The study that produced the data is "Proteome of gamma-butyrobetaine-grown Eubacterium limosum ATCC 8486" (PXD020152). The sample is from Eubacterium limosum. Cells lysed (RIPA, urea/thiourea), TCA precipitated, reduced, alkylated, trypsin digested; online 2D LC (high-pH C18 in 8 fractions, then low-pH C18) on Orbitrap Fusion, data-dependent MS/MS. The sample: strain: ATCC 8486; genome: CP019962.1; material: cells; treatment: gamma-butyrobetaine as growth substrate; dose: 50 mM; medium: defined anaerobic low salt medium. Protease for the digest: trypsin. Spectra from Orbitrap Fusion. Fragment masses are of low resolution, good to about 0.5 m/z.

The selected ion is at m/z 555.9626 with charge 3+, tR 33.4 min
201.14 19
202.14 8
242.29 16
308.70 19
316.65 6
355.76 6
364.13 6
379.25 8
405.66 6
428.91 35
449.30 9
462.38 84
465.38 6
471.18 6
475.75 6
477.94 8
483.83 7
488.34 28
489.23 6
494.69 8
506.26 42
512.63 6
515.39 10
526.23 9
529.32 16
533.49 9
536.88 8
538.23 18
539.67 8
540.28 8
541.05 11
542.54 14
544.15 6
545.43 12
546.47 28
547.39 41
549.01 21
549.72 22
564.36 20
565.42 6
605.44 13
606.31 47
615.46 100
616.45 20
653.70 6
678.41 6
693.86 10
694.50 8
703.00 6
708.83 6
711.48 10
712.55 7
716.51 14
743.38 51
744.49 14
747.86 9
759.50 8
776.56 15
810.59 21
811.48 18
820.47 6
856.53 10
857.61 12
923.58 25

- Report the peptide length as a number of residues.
  14 amino acid residues.

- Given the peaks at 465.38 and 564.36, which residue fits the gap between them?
  The difference is 98.98, which corresponds to valine (V), residue mass 99.07.

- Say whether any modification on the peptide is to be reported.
  Nope.

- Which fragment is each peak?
  * 364.13 = b3+
* 428.91 = y7++
* 462.38 = b8++
* 465.38 = b4+
* 564.36 = b5+
* 565.42 = b5+ isotope
* 615.46 = y5+
* 616.45 = y5+ isotope
* 711.48 = b6+
* 716.51 = y12++
* 743.38 = y6+
* 744.49 = y6+ isotope
* 810.59 = b7+
* 856.53 = y7+
* 923.58 = b8+

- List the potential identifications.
  AYETVFVLQPELEK, probability 99%